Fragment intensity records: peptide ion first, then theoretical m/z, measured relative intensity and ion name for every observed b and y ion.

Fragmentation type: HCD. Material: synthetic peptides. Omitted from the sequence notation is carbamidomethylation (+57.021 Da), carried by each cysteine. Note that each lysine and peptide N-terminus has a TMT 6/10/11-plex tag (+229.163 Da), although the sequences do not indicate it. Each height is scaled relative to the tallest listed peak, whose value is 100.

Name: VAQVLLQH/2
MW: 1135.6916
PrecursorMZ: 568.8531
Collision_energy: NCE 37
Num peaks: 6
156.077 100 y1
329.239 11 b1
400.276 13 b2
528.334 65 b3
627.403 43 b4
981.629 6 b7

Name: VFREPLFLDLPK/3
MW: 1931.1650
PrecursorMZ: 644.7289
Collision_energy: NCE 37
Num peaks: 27
237.168 10 y2^2+
316.708 7 b3^2+
329.239 4 b1
376.276 19 y1
381.229 10 b4^2+
429.755 3 b5^2+
473.328 75 y2
476.307 2 b2
486.297 7 b6^2+
559.832 14 b7^2+
586.413 31 y3
616.374 9 b8^2+
632.408 1 b3
673.887 100 b9^2+
701.440 14 y4
730.429 12 b10^2+
761.451 2 b4
778.956 1 b11^2+
802.474 4 y11^2+
814.524 8 y5
961.592 4 y6
971.588 3 b6
1118.656 4 b7
1171.729 3 y8
1231.740 1 b8
1346.767 15 b9
1459.851 4 b10

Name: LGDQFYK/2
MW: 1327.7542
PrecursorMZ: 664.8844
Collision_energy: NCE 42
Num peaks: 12
343.254 26 b1
376.276 50 y1
400.276 12 b2
515.303 100 b3
539.339 30 y2
643.361 32 b4
686.407 16 y3
790.430 15 b5
814.466 16 y4
929.493 3 y5
953.493 4 b6
986.514 9 y6

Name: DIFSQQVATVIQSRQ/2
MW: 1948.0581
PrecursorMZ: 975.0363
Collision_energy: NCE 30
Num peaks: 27
147.076 5 y1
303.178 7 y2
345.197 87 b1
390.210 19 y3
458.281 74 b2
518.268 31 y4
605.350 47 b3
631.352 36 y5
692.382 32 b4
730.421 15 y6
820.440 29 b5
831.468 29 y7
902.002 61 b14^2+
902.505 100 y8
948.499 48 b6
1001.574 34 y9
1047.567 41 b7
1118.604 23 b8
1129.632 30 y10
1219.652 15 b9
1257.691 17 y11
1318.720 10 b10
1344.723 35 y12
1431.804 16 b11
1491.791 32 y13
1559.863 5 b12
1604.875 17 y14

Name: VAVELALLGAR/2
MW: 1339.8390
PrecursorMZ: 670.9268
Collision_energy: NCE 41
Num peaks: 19
175.119 59 y1
246.156 6 y2
303.178 14 y3
329.239 100 b1
400.276 47 b2
416.262 10 y4
499.344 26 b3
529.346 9 y5
600.383 20 y6
628.387 73 b4
713.467 41 y7
741.471 58 b5
812.508 88 b6
842.509 22 y8
925.592 29 b7
941.578 25 y9
1012.615 68 y10
1038.676 3 b8
1095.698 3 b9

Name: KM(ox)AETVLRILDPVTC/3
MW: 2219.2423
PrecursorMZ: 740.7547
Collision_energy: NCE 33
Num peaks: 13
179.048 55 y1
280.096 100 y2
294.218 7 b1^2+
467.775 8 b4^2+
476.217 20 y4
518.299 3 b5^2+
567.833 7 b6^2+
624.375 5 b7^2+
815.510 8 b10^2+
873.023 65 b11^2+
921.550 15 b12^2+
971.084 37 b13^2+
1021.608 8 b14^2+

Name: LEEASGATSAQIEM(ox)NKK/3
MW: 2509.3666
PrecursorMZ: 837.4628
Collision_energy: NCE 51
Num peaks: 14
343.254 64 b1
376.276 37 y1
424.292 4 y3^2+
472.297 89 b2
601.339 100 b3
672.377 50 b4
733.534 5 y2
759.409 36 b5
816.430 63 b6
847.577 4 y3
887.467 31 b7
988.515 6 b8
1075.547 8 b9
1146.584 3 b10

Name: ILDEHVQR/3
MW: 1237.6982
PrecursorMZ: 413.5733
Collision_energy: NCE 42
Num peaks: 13
175.119 62 y1
270.156 24 y4^2+
303.178 53 y2
343.254 72 b1
402.246 92 y3
419.237 3 b5^2+
456.338 29 b2
539.305 16 y4
571.365 100 b3
668.347 6 y5
700.408 19 b4
783.374 5 y6
896.458 3 y7

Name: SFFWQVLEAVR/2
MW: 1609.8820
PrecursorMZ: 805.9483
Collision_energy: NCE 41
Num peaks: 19
175.119 94 y1
274.187 10 y2
317.202 61 b1
345.224 54 y3
464.271 55 b2
474.267 11 y4
587.351 15 y5
611.339 100 b3
686.420 16 y6
797.418 52 b4
814.478 28 y7
925.477 81 b5
1000.557 27 y8
1024.545 34 b6
1137.629 8 b7
1147.626 19 y9
1266.672 7 b8
1294.694 14 y10
1337.709 2 b9

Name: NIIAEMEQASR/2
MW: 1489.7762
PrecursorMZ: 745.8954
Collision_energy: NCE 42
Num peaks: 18
175.119 44 y1
262.151 10 y2
333.188 9 y3
344.213 100 b1
457.297 54 b2
461.247 27 y4
570.381 37 b3
590.289 5 y5
641.418 27 b4
721.330 18 y6
770.461 37 b5
850.372 3 y7
901.501 15 b6
921.409 16 y8
1030.544 7 b7
1034.494 13 y9
1158.603 2 b8
1316.672 2 b10

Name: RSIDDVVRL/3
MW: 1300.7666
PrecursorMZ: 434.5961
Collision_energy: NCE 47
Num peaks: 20
132.102 5 y1
193.639 23 b1^2+
194.139 3 y3^2+
237.155 11 b2^2+
288.203 6 y2
293.697 2 b3^2+
351.211 32 b4^2+
386.271 3 b1
387.271 11 y3
408.724 100 b5^2+
458.258 3 b6^2+
458.759 1 y8^2+
473.303 8 b2
486.340 11 y4
586.387 1 b3
601.367 5 y5
701.414 2 b4
716.394 4 y6
816.441 7 b5
916.510 1 y8

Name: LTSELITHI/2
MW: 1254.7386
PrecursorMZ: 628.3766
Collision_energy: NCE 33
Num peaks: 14
269.161 100 y2
343.254 8 b1
370.208 47 y3
444.302 4 b2
483.293 5 y4
531.334 3 b3
562.829 38 b8^2+
596.377 3 y5
660.377 36 b4
773.461 72 b5
812.451 1 y7
886.545 65 b6
913.499 2 y8
987.592 74 b7